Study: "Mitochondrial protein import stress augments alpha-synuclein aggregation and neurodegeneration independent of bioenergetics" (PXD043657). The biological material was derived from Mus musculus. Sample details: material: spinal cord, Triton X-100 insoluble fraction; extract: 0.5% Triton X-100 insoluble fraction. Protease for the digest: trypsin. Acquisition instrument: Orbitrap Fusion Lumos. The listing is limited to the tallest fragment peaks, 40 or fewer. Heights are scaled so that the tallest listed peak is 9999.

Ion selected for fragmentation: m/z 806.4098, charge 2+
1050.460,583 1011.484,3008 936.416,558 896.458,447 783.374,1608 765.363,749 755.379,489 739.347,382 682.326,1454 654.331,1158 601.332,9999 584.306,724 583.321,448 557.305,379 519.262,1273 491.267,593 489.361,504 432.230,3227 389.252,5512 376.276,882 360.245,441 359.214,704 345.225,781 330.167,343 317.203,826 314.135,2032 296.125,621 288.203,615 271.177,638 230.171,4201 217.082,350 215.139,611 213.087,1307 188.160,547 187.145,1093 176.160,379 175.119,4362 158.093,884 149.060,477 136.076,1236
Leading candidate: [+229.1629]-SDSYTLDPDTLR
Confidence: very high
Molecular formula: C66[13C]4H111N16[15N]O26
Calculated monoisotopic mass: 1610.7991 Da
Precursor mass error: +3.7 ppm
Intensity explained: 88%
Backbone bonds with an ion: 10 of 11
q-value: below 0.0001
Protein match: E3 ubiquitin-protein ligase MYCBP2 (Mycbp2, Q7TPH6)
Location: 2943-2954
Species: Mus musculus
Neutral mass: 1610.805 Da
Residues whose order the peaks leave open: P8-D9
Peaks accounted for: 601.332: y5 | 389.252: y3 | 175.119: y1 | 230.171: intact tag | 432.230: b2 | 1011.484: b7 | 314.135: internal PDT | 783.374: b5 | 682.326: b4 | 213.087: internal DP | 519.262: b3 | 136.076: imm Y | 654.331: a4 | 187.145: internal TL-CO | 158.093: y1-NH3 | 317.203: b1 | 765.363: b5-H2O | 584.306: y5-NH3 | 271.177: y2-NH3 | 296.125: internal PDT-H2O | 288.203: y2 | 215.139: internal TL | 491.267: a3 | 755.379: a5 | 583.321: y5-H2O | 896.458: b6 | 217.082: internal DT | 330.167: internal TLD